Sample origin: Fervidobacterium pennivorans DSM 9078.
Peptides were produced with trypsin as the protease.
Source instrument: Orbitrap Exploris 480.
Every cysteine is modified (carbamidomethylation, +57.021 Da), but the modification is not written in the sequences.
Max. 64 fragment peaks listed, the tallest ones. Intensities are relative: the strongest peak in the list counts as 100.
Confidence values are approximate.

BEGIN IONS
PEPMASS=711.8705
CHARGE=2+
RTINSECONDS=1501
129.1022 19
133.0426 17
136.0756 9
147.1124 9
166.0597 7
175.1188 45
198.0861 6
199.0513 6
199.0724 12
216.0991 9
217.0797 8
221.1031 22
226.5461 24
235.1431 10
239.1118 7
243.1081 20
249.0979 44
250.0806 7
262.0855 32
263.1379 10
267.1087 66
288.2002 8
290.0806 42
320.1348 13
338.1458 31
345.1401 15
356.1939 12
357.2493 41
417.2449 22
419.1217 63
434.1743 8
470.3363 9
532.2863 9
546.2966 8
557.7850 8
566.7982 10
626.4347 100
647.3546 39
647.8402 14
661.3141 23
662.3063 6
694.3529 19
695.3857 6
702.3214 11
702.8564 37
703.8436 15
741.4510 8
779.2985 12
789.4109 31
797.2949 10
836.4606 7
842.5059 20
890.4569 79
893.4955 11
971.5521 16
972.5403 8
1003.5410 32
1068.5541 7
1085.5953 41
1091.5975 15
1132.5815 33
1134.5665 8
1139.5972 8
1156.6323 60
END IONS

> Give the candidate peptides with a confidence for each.
EHANETDPLKIR (prob. 99%)

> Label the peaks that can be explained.
175.1188 is y1 | 288.2002 is y2 | 626.4347 is y5 | 842.5059 is y7 | 971.5521 is y8 | 1085.5953 is y9 | 1156.6323 is y10 | 647.3546 is y11²⁺ | 267.1087 is b2 | 338.1458 is b3 | 1139.5972 is y10-NH3 | 249.0979 is b2-H2O | 320.1348 is b3-H2O | 434.1743 is b4-H2O | 779.2985 is b7-H2O | 239.1118 is a2 | 199.0724 is internal TD-H2O | 217.0797 is internal TD | 345.1401 is internal NET

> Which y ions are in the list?
y1, y2, y5, y7, y8, y9, y10 and y11.